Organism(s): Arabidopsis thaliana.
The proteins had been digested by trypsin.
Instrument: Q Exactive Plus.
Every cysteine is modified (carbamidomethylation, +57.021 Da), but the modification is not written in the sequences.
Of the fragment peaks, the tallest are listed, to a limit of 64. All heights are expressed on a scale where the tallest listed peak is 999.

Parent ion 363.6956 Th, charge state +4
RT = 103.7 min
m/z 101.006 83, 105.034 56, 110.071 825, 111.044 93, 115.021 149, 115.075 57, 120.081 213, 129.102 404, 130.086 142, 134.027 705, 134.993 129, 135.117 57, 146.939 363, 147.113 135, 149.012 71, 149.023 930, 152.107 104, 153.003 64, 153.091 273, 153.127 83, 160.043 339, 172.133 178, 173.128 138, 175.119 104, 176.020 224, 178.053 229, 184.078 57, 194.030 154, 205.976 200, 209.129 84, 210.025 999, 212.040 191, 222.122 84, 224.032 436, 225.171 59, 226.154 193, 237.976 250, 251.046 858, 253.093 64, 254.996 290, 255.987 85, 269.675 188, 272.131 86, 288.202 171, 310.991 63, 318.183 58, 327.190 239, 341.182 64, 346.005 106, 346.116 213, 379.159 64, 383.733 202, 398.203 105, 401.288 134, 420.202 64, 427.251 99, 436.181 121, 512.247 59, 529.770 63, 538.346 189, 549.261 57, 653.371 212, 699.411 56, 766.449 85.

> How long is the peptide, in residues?
The peptide is 13 residues long.

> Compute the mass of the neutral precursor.
1450.753 Da, obtained as 4 × (m/z − 1.00728).

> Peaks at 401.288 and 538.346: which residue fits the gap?
Gap 137.058: histidine (H), residue mass 137.059.

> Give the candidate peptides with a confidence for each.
{"KPN(+0.98)GNSSLDHLRI": "98%"}

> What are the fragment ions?
- y2, 288.20
- y3, 401.29
- y4, 538.35
- y4++, 269.68
- y5, 653.37
- y5++, 327.19
- y6, 766.45
- y6++, 383.73
- y7++, 427.25
- b2, 226.15
- b3, 341.18
- b4, 398.20
- b5, 512.25
- y5-H2O++, 318.18
- b2-NH3, 209.13
- Imm-H, 110.07

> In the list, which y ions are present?
y2, y3, y4, y5, y6 and y7.

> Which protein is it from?
Probable 2-oxoacid dependent dioxygenase (GSL-OH, Q9SKK4), residues 347 to 359; it is shared, with other genes numbering 2.

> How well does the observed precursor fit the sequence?
With a calculated m/z of 363.6955, the error comes to +0.3 ppm.

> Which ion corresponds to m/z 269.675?
m/z 269.675 is labelled y4++, which refers to the last 4 residues (HLRI), charge 2+.